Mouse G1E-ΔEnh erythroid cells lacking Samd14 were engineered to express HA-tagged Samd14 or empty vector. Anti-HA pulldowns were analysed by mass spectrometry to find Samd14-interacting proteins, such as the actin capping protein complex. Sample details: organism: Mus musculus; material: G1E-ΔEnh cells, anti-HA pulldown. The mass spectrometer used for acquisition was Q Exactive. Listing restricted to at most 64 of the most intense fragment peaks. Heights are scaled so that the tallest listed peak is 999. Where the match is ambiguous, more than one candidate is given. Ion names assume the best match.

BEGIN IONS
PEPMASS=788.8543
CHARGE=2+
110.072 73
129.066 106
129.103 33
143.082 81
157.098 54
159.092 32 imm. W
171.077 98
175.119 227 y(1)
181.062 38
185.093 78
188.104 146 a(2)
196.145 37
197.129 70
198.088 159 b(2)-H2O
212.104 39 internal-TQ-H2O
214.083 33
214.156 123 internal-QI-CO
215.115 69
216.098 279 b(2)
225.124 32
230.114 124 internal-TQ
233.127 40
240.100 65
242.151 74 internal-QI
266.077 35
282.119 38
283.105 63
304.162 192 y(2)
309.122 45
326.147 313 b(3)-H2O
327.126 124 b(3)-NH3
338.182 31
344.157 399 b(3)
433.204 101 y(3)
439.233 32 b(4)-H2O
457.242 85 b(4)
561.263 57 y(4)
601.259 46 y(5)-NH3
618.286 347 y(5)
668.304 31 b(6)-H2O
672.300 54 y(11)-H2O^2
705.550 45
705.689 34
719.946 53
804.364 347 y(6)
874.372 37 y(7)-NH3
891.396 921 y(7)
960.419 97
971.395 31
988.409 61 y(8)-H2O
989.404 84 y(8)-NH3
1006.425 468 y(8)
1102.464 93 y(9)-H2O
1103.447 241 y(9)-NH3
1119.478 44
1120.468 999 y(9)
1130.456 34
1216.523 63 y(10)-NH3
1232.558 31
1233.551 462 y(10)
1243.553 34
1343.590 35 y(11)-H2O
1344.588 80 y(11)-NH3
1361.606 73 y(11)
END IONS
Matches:
* NTQINN[Deamidated]SWGQEER (very high, 99%)
Mods: deamidation on N6
Calculated mass: 1575.6914 Da
Mass error: +1.7 ppm
Bonds covered: 11 of 12
Neutral mass: 1575.694 Da
Order not shown by the fragments: N1-T2